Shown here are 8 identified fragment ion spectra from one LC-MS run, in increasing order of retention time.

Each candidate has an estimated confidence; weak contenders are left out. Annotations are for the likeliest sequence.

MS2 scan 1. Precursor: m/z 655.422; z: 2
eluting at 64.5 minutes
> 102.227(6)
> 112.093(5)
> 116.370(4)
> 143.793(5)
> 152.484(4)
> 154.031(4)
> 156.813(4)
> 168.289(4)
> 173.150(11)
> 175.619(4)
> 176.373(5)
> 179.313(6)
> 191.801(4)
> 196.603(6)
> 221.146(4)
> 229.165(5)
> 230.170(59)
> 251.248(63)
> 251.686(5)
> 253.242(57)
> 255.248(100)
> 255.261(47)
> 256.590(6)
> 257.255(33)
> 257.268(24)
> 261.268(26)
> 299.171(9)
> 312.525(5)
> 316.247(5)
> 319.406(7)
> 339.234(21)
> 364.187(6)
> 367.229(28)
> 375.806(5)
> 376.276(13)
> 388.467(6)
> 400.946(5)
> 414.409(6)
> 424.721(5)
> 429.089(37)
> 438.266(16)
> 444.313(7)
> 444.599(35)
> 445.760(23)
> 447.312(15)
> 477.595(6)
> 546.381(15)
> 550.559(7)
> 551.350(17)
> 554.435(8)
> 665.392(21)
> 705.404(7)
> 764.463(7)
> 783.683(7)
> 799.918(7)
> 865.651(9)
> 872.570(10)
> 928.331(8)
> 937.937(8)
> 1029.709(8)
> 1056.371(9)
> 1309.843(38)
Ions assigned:
376.28	y1 +K(tmt)
447.31	y2 +A
546.38	y3 +V
872.57	y6 +LNV
367.23	b1 +(tmt)-H
438.27	b2 +A
551.35	b3 +L
665.39	b4 +N
764.46	b5 +V
339.23	a1
1309.84	p
230.17	intact tag
Candidate: (tmt)-HALNVVAK(tmt) (secure, 99%)
Modifications: a TMT 6/10/11-plex tag on the N-terminus and a TMT 6/10/11-plex tag on K8 | Explained intensity: 27%

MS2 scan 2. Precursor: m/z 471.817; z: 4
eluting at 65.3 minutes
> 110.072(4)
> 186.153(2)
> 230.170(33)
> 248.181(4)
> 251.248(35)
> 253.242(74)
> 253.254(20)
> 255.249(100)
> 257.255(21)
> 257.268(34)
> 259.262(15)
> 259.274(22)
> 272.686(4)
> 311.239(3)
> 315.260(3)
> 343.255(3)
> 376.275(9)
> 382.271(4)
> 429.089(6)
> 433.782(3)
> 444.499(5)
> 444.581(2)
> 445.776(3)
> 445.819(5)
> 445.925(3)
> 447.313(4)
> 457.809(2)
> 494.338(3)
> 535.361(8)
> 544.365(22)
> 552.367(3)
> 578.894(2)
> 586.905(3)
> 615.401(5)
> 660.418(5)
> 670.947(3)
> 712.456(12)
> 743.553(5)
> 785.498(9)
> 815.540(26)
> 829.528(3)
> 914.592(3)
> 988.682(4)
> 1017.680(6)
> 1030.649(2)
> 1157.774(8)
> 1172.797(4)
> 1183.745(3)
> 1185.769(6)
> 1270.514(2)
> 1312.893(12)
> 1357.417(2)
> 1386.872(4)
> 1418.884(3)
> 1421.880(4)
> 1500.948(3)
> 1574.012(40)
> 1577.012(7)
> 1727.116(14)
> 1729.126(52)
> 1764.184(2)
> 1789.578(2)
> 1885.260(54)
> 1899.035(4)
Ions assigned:
376.28	y1 +K(tmt)
447.31	y2 +A
544.37	y3 +P
272.69	y3²⁺
615.40	y4 +A
712.46	y5 +P
535.36	y6²⁺ +K(tmt)
343.26	b1 +(tmt)-L
815.54	b3 +K(tmt)D
1172.80	b4 +K(tmt)
586.91	b4²⁺
670.95	b6²⁺ +PA
315.26	a1
230.17	intact tag
Candidate: (tmt)-LK(tmt)DK(tmt)PAPAK(tmt) (probable, 90%)
Modifications: a TMT 6/10/11-plex tag on the N-terminus, a TMT 6/10/11-plex tag on K2, a TMT 6/10/11-plex tag on K4 and a TMT 6/10/11-plex tag on K9 | Explained intensity: 18%

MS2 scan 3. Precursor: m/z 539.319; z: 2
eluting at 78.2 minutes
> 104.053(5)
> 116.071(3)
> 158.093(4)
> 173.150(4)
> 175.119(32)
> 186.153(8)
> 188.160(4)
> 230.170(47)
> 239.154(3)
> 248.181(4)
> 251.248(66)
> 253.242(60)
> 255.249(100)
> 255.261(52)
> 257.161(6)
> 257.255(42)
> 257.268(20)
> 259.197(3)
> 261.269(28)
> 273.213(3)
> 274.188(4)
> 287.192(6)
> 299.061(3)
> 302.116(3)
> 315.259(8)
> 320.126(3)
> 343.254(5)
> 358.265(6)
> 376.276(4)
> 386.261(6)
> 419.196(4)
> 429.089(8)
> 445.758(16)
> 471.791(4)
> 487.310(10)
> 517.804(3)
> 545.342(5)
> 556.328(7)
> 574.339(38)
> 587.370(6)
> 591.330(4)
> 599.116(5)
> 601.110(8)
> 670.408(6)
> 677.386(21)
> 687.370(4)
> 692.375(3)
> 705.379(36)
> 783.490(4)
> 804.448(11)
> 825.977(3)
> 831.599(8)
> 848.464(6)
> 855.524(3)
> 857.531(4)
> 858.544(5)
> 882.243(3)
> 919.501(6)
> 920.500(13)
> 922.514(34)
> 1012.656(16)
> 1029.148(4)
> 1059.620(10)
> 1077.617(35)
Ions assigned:
175.12	y1 +R
274.19	y2 +V
591.33	y5 +SMV
692.38	y6 +T
287.19	b1 +(tmt)-G
386.26	b2 +V
487.31	b3 +T
574.34	b4 +S
705.38	b5 +M
804.45	b6 +V
158.09	y1-NH3
257.16	y2-NH3
556.33	b4-H2O
687.37	b5-H2O
259.20	a1
358.27	a2
677.39	a5
302.12	TSM-H2O internal
320.13	TSM internal
419.20	VTSM internal
104.05	imm M
230.17	intact tag
Candidate: (tmt)-GVTSMVVR (secure, 99%)
Modifications: a TMT 6/10/11-plex tag on the N-terminus | Explained intensity: 29%

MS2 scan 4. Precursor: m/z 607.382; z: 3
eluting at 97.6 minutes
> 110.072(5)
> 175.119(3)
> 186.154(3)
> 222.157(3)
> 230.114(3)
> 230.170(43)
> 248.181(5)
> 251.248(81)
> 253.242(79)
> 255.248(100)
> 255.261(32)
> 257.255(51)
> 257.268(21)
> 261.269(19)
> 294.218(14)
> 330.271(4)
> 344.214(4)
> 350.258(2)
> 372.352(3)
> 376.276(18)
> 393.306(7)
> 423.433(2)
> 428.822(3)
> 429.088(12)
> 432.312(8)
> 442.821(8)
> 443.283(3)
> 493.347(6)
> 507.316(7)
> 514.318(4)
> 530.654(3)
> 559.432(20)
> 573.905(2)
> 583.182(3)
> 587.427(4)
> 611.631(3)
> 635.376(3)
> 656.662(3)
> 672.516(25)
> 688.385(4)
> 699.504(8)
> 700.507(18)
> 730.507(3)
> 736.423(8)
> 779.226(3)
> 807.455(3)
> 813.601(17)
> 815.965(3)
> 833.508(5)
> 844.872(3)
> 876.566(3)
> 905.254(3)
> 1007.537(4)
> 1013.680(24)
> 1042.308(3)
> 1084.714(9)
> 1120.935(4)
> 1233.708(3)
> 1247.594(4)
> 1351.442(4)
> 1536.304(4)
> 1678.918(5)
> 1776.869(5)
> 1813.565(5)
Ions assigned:
376.28	y1 +K(tmt)
507.32	y2 +M
635.38	y3 +Q
736.42	y4 +T
807.46	y5 +A
1007.54	y7 +AE
1233.71	y9 +II
587.43	b1 +(tmt)-K(tmt)
294.22	b1²⁺
700.51	b2 +I
813.60	b3 +I
442.82	b4²⁺ +A
1013.68	b5 +E
1084.71	b6 +A
559.43	a1
672.52	a2
230.17	intact tag
Candidate: (tmt)-K(tmt)IIAEATQMK(tmt) (secure, 99%)
Modifications: a TMT 6/10/11-plex tag on the N-terminus, a TMT 6/10/11-plex tag on K1 and a TMT 6/10/11-plex tag on K10 | Explained intensity: 29%

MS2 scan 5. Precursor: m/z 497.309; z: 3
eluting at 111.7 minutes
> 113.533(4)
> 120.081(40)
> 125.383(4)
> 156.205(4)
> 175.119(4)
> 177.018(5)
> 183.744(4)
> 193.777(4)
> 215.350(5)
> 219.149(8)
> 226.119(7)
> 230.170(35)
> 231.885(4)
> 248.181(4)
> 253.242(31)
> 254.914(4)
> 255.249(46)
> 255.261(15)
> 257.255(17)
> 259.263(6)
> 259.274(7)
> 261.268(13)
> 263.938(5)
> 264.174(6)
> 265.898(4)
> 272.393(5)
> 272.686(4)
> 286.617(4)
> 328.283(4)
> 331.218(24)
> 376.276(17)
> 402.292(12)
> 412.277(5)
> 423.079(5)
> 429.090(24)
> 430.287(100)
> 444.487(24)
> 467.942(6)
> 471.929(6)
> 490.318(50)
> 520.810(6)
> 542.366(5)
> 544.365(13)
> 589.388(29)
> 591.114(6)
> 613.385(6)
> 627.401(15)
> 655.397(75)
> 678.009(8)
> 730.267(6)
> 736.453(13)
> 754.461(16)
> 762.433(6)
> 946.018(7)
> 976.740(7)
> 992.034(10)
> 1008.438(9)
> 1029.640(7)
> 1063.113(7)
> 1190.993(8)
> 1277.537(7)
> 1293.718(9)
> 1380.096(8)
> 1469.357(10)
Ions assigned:
376.28	y1 +K(tmt)
490.32	y2 +N
589.39	y3 +V
736.45	y4 +F
331.22	b1 +(tmt)-T
430.29	b2 +V
655.40	b4 +PQ
754.46	b5 +V
412.28	b2-H2O
402.29	a2
627.40	a4
226.12	PQ internal
120.08	imm F
230.17	intact tag
Candidate: (tmt)-TVPQVFVNK(tmt) (secure, 99%)
Modifications: a TMT 6/10/11-plex tag on the N-terminus and a TMT 6/10/11-plex tag on K9 | Explained intensity: 50%

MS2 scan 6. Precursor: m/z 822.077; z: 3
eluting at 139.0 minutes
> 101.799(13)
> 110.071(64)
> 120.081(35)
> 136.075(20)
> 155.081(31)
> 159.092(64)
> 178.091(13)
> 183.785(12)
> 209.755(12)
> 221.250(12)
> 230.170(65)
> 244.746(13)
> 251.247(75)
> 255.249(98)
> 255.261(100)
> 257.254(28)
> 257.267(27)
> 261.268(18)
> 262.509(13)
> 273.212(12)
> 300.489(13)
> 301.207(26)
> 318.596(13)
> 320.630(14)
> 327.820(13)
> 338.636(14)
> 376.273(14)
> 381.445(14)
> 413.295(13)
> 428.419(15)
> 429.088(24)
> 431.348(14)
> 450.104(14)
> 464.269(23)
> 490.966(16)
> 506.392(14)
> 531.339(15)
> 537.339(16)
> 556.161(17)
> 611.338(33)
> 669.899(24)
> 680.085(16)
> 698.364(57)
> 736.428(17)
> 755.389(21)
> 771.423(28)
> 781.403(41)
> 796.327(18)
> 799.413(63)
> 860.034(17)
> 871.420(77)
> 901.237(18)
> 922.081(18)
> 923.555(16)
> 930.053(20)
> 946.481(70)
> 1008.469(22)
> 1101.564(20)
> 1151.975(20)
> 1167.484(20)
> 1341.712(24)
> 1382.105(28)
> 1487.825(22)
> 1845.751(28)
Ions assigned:
376.27	y1 +K(tmt)
871.42	y5
1008.47	y6 +H
301.21	b1 +(tmt)-A
464.27	b2 +Y
611.34	b3 +F
698.36	b4 +S
799.41	b5 +T
946.48	b6 +F
781.40	b5-H2O
273.21	a1
771.42	a5
110.07	imm H
120.08	imm F
136.08	imm Y
159.09	imm W
230.17	intact tag
Candidate: (tmt)-AYFSTFPGVWAHGDYC(cam)K(tmt) (secure, 99%)
Modifications: a TMT 6/10/11-plex tag on the N-terminus, carbamidomethylation on C16 and a TMT 6/10/11-plex tag on K17 | Explained intensity: 40%

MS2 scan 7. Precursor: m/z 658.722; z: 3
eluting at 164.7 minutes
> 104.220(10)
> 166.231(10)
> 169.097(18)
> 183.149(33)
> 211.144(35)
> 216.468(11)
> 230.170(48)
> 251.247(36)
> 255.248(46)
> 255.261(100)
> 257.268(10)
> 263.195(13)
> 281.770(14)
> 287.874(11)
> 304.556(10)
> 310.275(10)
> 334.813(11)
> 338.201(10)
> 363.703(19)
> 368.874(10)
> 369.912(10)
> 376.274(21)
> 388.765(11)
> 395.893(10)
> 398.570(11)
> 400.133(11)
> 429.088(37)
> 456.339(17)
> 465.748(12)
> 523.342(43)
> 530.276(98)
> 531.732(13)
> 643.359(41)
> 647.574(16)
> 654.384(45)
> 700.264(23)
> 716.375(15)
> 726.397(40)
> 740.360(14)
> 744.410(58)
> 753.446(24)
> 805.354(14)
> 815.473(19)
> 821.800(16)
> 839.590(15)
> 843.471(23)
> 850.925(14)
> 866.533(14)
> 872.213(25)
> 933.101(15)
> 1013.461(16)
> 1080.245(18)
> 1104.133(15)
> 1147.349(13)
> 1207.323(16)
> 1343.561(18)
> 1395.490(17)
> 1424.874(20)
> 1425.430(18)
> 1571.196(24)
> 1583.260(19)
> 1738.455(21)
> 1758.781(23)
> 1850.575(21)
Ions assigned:
376.27	y1 +K(tmt)
523.34	y2 +F
654.38	y3 +M
753.45	y4 +V
866.53	y5 +L
530.28	b3 +(tmt)-GQD
643.36	b4 +I
744.41	b5 +T
843.47	b6 +V
726.40	b5-H2O
230.17	intact tag
Candidate: (tmt)-GQDITVPAPLVMFK(tmt) (secure, 99%)
Modifications: a TMT 6/10/11-plex tag on the N-terminus and a TMT 6/10/11-plex tag on K14 | Explained intensity: 31%

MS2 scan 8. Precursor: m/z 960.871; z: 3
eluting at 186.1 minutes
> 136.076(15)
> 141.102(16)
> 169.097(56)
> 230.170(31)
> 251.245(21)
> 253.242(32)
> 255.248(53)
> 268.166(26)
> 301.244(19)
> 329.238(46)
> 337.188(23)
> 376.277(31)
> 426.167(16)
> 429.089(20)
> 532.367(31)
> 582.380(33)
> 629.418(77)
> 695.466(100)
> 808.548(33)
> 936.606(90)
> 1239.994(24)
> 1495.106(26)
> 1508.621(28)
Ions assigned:
376.28	y1 +K(tmt)
532.37	y3 +GV
629.42	y4 +P
329.24	b1 +(tmt)-V
582.38	b4 +PVG
695.47	b5 +L
808.55	b6 +L
936.61	b7 +Q
301.24	a1
141.10	PA-CO internal
169.10	PA internal
268.17	PAV internal
337.19	PAPA internal
426.17	FYD internal
136.08	imm Y
230.17	intact tag
Candidate: (tmt)-VPVGLLQPAPAVFYDYYEPGVK(tmt) (probable, 90%)
Modifications: a TMT 6/10/11-plex tag on the N-terminus and a TMT 6/10/11-plex tag on K22 | Explained intensity: 76%

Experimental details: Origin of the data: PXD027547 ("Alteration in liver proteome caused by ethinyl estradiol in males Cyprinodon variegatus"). The biological material was derived from Cyprinodon variegatus. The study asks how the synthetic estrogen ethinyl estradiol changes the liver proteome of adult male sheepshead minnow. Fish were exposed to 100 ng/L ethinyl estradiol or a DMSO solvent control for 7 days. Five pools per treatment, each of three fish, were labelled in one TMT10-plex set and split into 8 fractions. Sample conditions: run type: fraction series; material: liver; sex: male; TMT mix: 5 ethinyl estradiol 100 ng/L pools and 5 solvent control (DMSO) pools; time: 7 days exposure. Digest: trypsin. Analysis was carried out on LTQ Orbitrap Elite.